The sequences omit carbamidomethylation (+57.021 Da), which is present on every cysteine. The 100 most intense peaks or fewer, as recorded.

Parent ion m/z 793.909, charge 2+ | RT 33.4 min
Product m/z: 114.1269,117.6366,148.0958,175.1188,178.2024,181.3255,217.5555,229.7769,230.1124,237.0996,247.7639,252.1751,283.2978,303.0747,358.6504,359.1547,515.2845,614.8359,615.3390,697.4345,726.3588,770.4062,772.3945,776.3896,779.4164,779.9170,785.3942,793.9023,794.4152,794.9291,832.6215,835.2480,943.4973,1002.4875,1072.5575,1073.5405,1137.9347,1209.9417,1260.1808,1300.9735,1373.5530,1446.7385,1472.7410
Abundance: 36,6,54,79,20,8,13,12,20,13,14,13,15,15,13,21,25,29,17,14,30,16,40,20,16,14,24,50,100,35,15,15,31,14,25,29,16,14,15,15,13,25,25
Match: [Dimethyl]-SNEK[Dimethyl]EQLQGLNDR
Est. probability: 0.90
Could also be: none in contention
Modified residues: dimethylation on the N-terminus and dimethylation on K4
Theoretical neutral mass: 1585.8060 Da
Intensity explained: 30%
Backbone bonds with an ion: 6 of 12
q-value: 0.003
Protein: Neurofilament medium polypeptide (Nefm, P08553)
Protein positions: 97-109
Neutral mass: 1585.803 Da
Assignments: 175.1188: y1; 230.1124: b2; 359.1547: b3; 515.2845: b4; 614.8359: y10^2; 615.3390: y10^2 M+1; 772.3945: b6; 785.3942: precursor-17^2; 943.4973: y8; 1072.5575: y9

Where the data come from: Sample organism: Mus musculus. Sample conditions: strain: C57BL/6; material: primary cortical neurons (embryonic, 7 days in vitro); medium: neurobasal medium with B27; extract: N-terminal peptide enrichment (TAILS); fraction: fraction 1. The digesting enzyme was trypsin. The peptide ions were fragmented by HCD; the mass spectrometer was LTQ Orbitrap.